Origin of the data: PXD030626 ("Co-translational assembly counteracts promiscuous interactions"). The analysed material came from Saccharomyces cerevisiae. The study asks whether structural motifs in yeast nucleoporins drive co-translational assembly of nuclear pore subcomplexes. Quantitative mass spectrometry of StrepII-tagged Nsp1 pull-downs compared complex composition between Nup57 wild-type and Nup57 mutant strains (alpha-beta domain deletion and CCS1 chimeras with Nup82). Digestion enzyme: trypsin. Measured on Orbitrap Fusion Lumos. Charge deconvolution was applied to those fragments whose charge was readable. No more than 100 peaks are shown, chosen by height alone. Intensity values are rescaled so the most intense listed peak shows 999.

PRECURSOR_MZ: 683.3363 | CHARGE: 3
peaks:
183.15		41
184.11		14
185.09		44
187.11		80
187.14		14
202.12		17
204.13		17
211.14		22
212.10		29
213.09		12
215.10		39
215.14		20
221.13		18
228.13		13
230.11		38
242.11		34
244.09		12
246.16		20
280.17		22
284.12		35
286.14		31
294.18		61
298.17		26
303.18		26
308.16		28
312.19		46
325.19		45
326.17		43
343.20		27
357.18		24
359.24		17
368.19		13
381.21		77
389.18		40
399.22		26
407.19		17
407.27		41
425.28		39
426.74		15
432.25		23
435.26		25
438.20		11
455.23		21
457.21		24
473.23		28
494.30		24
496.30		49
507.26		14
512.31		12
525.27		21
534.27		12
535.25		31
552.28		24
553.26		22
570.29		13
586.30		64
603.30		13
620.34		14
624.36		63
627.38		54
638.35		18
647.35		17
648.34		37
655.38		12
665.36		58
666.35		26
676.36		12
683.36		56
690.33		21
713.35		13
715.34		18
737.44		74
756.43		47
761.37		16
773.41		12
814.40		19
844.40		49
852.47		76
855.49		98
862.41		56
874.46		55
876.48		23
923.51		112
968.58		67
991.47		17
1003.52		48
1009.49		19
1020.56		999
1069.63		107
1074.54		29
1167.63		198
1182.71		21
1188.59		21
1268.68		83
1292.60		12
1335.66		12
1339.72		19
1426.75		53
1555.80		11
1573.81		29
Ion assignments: 187.11 -> a2; 874.46 -> y8; 1003.52 -> y9; 215.10 -> b2; 286.14 -> b3; 1074.54 -> y10; 357.18 -> b4; 432.25 -> y4; 1188.59 -> y11; 204.13 -> y2; 713.35 -> b7; 773.41 -> y7; 1335.66 -> y12
Matches:
1. DVAALNEFNAETNNILDGK (prob. 0.90)
Modified residues: none
Calculated mass: 2046.9858 Da
Error: +0.6 ppm
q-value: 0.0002
Protein: Antiviral helicase SKI2 (SKI2, P35207)
Location: 999-1017
Organism: Saccharomyces cerevisiae
Observed mass: 2046.987 Da